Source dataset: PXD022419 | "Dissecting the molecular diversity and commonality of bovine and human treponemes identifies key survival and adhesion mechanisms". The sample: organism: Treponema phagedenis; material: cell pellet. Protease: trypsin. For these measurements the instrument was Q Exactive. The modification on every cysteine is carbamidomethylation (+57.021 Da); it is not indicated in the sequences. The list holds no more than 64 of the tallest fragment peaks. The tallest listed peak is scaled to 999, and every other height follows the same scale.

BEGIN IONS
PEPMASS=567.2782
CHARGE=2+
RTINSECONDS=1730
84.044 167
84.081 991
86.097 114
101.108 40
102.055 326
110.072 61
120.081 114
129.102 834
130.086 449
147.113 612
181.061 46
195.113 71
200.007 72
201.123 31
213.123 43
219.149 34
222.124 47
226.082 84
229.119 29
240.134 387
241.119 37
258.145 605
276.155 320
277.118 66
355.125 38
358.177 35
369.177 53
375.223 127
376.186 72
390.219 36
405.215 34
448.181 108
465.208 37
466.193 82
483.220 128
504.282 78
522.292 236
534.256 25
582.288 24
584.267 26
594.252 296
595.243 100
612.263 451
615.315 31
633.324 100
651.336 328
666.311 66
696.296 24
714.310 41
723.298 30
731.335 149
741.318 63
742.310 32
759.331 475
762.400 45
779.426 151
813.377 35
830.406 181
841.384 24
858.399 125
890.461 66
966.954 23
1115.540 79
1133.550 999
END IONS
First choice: [Gln->pyro-Glu]-QNEKEFVEK
P(correct): 99%
PTMs: cyclisation to pyroglutamate on the N-terminus
Elemental formula: C50H76N12O18
Calculated monoisotopic mass: 1132.5401 Da
Error: +1.6 ppm
Explained intensity: 85%
Bonds covered: 7 of 8
Source protein: Small ribosomal subunit protein uS5 (rpsE, A0AAE6M9H1)
Residues: 12-20
Order taken from the database: Q1-N2
Annotation: 1133.550: precursor, 84.081: K-NH3 immonium, 129.102: y1-H2O, 147.113: y1, 258.145: y2-H2O, 759.331: b6, 612.263: b5, 130.086: y1-NH3, 651.336: y5, 102.055: E immonium, 276.155: y2, 594.252: b5-H2O, 522.292: y4, 830.406: a7, 84.044: a1, 779.426: y6, 731.335: a6, 483.220: b4, 375.223: y3, 858.399: b7, 120.081: F immonium, 633.324: y5-H2O, 226.082: b2, 466.193: b4-NH3, 504.282: y4-H2O, 376.186: int EFV, 277.118: int EF, 890.461: y7-H2O, 741.318: b6-H2O, 762.400: y6-NH3, 101.108: K immonium, 355.125: b3, 465.208: b4-H2O, 390.219: y6^2, 358.177: int EFV-H2O, 405.215: int KEF, 742.310: b6-NH3, 201.123: int VE-CO, 229.119: int VE, 584.267: a5, 534.256: int EKEF